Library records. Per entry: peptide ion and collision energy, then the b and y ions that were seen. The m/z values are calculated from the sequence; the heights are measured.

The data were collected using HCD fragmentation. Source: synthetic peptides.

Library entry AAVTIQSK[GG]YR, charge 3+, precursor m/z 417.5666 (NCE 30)
mass:143.08, RelativeIntensity:29, annotation:b2
mass:175.12, RelativeIntensity:9, annotation:y1
mass:242.15, RelativeIntensity:12, annotation:b3
mass:334.18, RelativeIntensity:3, annotation:y4(2+)
mass:338.18, RelativeIntensity:21, annotation:y2
mass:343.20, RelativeIntensity:12, annotation:b4
mass:398.21, RelativeIntensity:5, annotation:y5(2+)
mass:454.75, RelativeIntensity:9, annotation:y6(2+)
mass:456.28, RelativeIntensity:1, annotation:b5
mass:505.27, RelativeIntensity:5, annotation:y7(2+)
mass:554.81, RelativeIntensity:2, annotation:y8(2+)
mass:580.32, RelativeIntensity:16, annotation:y3
mass:667.35, RelativeIntensity:82, annotation:y4
mass:795.41, RelativeIntensity:100, annotation:y5
mass:908.49, RelativeIntensity:26, annotation:y6
mass:1009.54, RelativeIntensity:15, annotation:y7

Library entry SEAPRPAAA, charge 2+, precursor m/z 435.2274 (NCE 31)
mass:161.09, RelativeIntensity:5, annotation:y2
mass:217.08, RelativeIntensity:81, annotation:b2
mass:288.12, RelativeIntensity:6, annotation:b3
mass:291.67, RelativeIntensity:6, annotation:y6(2+)
mass:329.18, RelativeIntensity:8, annotation:y4
mass:485.28, RelativeIntensity:6, annotation:y5
mass:541.27, RelativeIntensity:3, annotation:b5
mass:582.34, RelativeIntensity:100, annotation:y6
mass:653.37, RelativeIntensity:93, annotation:y7
mass:709.36, RelativeIntensity:6, annotation:b7
mass:780.40, RelativeIntensity:6, annotation:b8
mass:782.42, RelativeIntensity:5, annotation:y8

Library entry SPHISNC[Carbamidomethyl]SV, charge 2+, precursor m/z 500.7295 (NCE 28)
mass:118.09, RelativeIntensity:69, annotation:y1
mass:185.09, RelativeIntensity:7, annotation:b2
mass:205.12, RelativeIntensity:100, annotation:y2
mass:318.66, RelativeIntensity:15, annotation:b6(2+)
mass:322.15, RelativeIntensity:24, annotation:b3
mass:398.67, RelativeIntensity:30, annotation:b7(2+)
mass:435.24, RelativeIntensity:23, annotation:b4
mass:522.27, RelativeIntensity:18, annotation:b5
mass:636.31, RelativeIntensity:36, annotation:b6
mass:796.34, RelativeIntensity:64, annotation:b7
mass:883.37, RelativeIntensity:44, annotation:b8

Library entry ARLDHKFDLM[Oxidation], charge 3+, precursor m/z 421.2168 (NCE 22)
mass:166.05, RelativeIntensity:40, annotation:y1
mass:279.14, RelativeIntensity:10, annotation:y2
mass:297.16, RelativeIntensity:10, annotation:b5(2+)
mass:361.21, RelativeIntensity:15, annotation:b6(2+)
mass:403.70, RelativeIntensity:15, annotation:y6(2+)
mass:456.26, RelativeIntensity:30, annotation:b4
mass:492.26, RelativeIntensity:40, annotation:b8(2+)
mass:548.80, RelativeIntensity:100, annotation:b9(2+)
mass:593.32, RelativeIntensity:5, annotation:b5
mass:669.33, RelativeIntensity:5, annotation:y5

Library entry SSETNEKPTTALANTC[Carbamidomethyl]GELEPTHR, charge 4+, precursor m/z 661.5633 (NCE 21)
mass:175.07, RelativeIntensity:12, annotation:b2
mass:255.64, RelativeIntensity:2, annotation:y4(2+)
mass:304.11, RelativeIntensity:4, annotation:b3
mass:376.71, RelativeIntensity:1, annotation:y6(2+)
mass:405.16, RelativeIntensity:4, annotation:b4
mass:462.21, RelativeIntensity:2, annotation:y12(3+)
mass:469.74, RelativeIntensity:1, annotation:y8(2+)
mass:499.91, RelativeIntensity:6, annotation:y13(3+)
mass:510.28, RelativeIntensity:10, annotation:y4
mass:519.20, RelativeIntensity:2, annotation:b5
mass:523.59, RelativeIntensity:3, annotation:y14(3+)
mass:538.25, RelativeIntensity:3, annotation:b10(2+)
mass:549.75, RelativeIntensity:3, annotation:y9(2+)
mass:557.27, RelativeIntensity:2, annotation:y15(3+)
mass:573.77, RelativeIntensity:9, annotation:b11(2+)
mass:600.28, RelativeIntensity:6, annotation:y10(2+)
mass:623.30, RelativeIntensity:7, annotation:y17(3+)
mass:630.31, RelativeIntensity:6, annotation:b12(2+)
mass:639.32, RelativeIntensity:5, annotation:y5
mass:657.30, RelativeIntensity:100, annotation:y11(2+)
mass:665.83, RelativeIntensity:5, annotation:b13(2+)
mass:666.00, RelativeIntensity:4, annotation:y18(3+)
mass:692.82, RelativeIntensity:44, annotation:y12(2+)
mass:709.02, RelativeIntensity:3, annotation:y19(3+)
mass:747.03, RelativeIntensity:12, annotation:y20(3+)
mass:749.36, RelativeIntensity:22, annotation:y13(2+)
mass:752.40, RelativeIntensity:3, annotation:y6
mass:773.37, RelativeIntensity:2, annotation:b15(2+)
mass:780.71, RelativeIntensity:31, annotation:y21(3+)
mass:784.88, RelativeIntensity:10, annotation:y14(2+)
mass:823.73, RelativeIntensity:32, annotation:y22(3+)
mass:835.40, RelativeIntensity:5, annotation:y15(2+)
mass:852.74, RelativeIntensity:3, annotation:y23(3+)
mass:885.93, RelativeIntensity:2, annotation:y16(2+)
mass:934.45, RelativeIntensity:4, annotation:y17(2+)
mass:938.47, RelativeIntensity:2, annotation:y8
mass:974.44, RelativeIntensity:2, annotation:b9
mass:1075.49, RelativeIntensity:1, annotation:b10
mass:1146.53, RelativeIntensity:5, annotation:b11